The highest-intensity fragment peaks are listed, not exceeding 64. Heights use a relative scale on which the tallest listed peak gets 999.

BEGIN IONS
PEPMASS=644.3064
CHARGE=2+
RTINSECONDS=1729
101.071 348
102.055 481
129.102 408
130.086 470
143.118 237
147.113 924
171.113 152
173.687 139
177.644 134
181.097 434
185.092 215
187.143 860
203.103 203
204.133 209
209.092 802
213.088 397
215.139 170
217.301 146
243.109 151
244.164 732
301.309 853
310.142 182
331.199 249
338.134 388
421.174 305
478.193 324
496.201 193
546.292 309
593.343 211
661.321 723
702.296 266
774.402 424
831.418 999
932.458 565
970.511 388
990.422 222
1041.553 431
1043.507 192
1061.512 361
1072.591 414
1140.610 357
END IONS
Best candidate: EPETGLDNTSPK
ID confidence: secure
Formula: C53H86N14O23
Calculated mass: 1286.5990 Da
Precursor error: -0.6 ppm
Explained intensity: 55%
Backbone bonds with an ion: 9 of 11
Source protein: Cyclin-G-associated kinase (Gak, Q99KY4)
Location: 800-811
Neutral mass: 1286.598 Da
Order not shown by the fragments: E1-P2, N8-T9
Peak assignments:
147.113,y1 +K
244.164,y2 +P
331.199,y3 +S
546.292,y5 +NT
661.321,y6 +D
774.402,y7 +L
831.418,y8 +G
932.458,y9 +T
1061.512,y10 +E
129.102,y1-18
130.086,y1-17
1043.507,y10-18
209.092,b2-18
338.134,b3-18
496.201,b5-18
102.055,a1
143.118,GL-28 internal
171.113,GL internal
185.092,SP internal

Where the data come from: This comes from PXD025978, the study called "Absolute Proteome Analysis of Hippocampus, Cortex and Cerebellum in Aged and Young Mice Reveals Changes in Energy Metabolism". The sample comes from Mus musculus. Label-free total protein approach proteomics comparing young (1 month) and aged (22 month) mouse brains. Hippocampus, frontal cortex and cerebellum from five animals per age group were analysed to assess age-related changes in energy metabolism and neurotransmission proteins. Experimental condition: strain: C57BL/10J; extract: SDS lysate, MED FASP LysC and trypsin digest. The protease used was trypsin. These are HCD spectra acquired on Q Exactive HF.